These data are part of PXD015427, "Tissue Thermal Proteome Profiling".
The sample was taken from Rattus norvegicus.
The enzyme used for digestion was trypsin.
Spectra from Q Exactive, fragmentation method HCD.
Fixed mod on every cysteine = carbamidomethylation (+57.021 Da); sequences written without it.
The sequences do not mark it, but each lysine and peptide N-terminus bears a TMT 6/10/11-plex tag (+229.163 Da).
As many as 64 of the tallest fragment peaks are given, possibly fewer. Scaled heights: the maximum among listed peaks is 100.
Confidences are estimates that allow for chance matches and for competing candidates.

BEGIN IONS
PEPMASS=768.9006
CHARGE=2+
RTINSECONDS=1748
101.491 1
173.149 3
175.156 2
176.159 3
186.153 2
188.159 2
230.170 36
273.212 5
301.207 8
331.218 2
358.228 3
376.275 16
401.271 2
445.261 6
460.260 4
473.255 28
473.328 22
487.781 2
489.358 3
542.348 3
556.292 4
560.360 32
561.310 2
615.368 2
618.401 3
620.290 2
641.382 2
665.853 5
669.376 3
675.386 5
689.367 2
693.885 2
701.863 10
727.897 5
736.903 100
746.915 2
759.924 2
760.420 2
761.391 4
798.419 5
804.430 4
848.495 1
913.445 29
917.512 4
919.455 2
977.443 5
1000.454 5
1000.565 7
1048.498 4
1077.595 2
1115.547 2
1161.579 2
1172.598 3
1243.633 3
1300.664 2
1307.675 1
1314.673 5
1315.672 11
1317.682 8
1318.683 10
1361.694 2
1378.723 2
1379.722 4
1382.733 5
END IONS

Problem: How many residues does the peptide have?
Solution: The peptide has 10 residues.

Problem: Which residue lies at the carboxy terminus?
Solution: Lysine [K].

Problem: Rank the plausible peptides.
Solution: AGDM[+15.9949]LEDSPK (prob. 0.99)

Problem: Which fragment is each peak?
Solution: 230.170 intact tag | 273.212 a1+ | 301.207 b1+ | 358.228 b2+ | 376.275 y1+ | 445.261 a3+ | 473.255 b3+ | 473.328 y2+ | 542.348 y3-H2O+ | 556.292 b4-CH4SO+ | 560.360 y3+ | 620.290 b4+ | 669.376 b5-CH4SO+ | 675.386 y4+ | 736.903 parent-CH4SO++ | 798.419 b6-CH4SO+ | 804.430 y5+ | 913.445 b7-CH4SO+ | 917.512 y6+ | 977.443 b7+ | 1172.598 y9-CH4SO+